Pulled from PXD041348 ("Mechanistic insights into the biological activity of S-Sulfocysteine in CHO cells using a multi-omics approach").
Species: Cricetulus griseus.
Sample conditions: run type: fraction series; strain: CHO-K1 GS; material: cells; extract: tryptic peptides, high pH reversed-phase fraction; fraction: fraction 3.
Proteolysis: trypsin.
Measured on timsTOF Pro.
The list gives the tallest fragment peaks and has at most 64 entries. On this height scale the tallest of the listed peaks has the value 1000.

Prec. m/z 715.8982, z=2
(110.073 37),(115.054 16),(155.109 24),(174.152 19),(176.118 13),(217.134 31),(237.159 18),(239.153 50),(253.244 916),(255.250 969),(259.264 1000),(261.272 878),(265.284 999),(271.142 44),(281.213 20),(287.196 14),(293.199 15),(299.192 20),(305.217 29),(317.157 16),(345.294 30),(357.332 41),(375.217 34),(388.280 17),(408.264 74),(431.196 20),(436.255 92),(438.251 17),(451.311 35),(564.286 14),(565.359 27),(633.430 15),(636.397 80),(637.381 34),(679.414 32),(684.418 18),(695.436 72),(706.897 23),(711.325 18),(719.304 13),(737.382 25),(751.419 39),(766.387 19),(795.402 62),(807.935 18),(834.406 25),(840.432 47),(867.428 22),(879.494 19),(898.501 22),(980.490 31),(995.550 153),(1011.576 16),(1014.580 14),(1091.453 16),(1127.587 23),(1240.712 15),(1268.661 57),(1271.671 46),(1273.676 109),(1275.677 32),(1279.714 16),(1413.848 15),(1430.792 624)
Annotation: 1430.79 [p]; 995.55 [y6]; 436.26 [b1]; 636.40 [y3]; 408.26 [a1]; 795.40 [b4]; 751.42 [y4]; 451.31 [y1]; 980.49 [b6]; 565.36 [y2]; 706.90 [p-H2O^2+]; 898.50 [y5]
Suggested sequence: (+304.21)-MPFDANK(+304.21) (strong, 90%)
Elemental formula: C52[13C]14H105N11[15N]4O17S
Calculated monoisotopic mass: 1429.7885 Da
Precursor error: -4.6 ppm
Backbone bonds with an ion: 6 of 6
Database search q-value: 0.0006
From protein: Beta-catenin-like protein 1 (Ctnnbl1, G3GXY1)
Residues: 253-259
Species: Cricetulus griseus
Observed mass: 1429.782 Da